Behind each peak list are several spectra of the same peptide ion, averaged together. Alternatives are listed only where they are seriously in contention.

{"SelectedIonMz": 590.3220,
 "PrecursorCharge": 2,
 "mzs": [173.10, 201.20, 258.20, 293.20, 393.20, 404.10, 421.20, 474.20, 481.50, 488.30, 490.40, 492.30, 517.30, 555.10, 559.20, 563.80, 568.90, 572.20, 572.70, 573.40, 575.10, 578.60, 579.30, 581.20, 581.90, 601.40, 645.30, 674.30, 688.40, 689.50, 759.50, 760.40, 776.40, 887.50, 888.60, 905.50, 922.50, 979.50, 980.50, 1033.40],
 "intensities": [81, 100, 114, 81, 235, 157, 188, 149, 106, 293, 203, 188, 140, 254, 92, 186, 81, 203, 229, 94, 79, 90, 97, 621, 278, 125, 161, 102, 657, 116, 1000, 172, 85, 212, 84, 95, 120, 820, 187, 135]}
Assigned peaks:
y4: 488.30
y5: 601.40
y6: 688.40
y7: 759.50
y8: 922.50
y9: 979.50
y9++: 490.40
b2: 201.20
b3: 258.20
b4: 421.20
b5: 492.30
b6: 579.30
b9: 905.50
b10: 1033.40
b5-H2O: 474.20
b7-H2O: 674.30
b9-H2O: 887.50
a2: 173.10
a4: 393.20
p-H2O++: 581.20
y6 isotope: 689.50
y7 isotope: 760.40
b9-H2O isotope: 888.60
y9 isotope: 980.50
Candidate: SLGYASINVQK, 99%
Mods: none
Molecular formula: C52H86N14O17
Bonds covered: 8 of 10
Source protein: Uncharacterized protein C962.01 (SPCC962.01, O14065)
Species: Schizosaccharomyces pombe
Order not shown by the fragments: S1-L2, N8-V9

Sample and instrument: Biological source: Schizosaccharomyces pombe. Fragmented using CID. Low-resolution MS/MS; allow 0.5 m/z on fragment masses.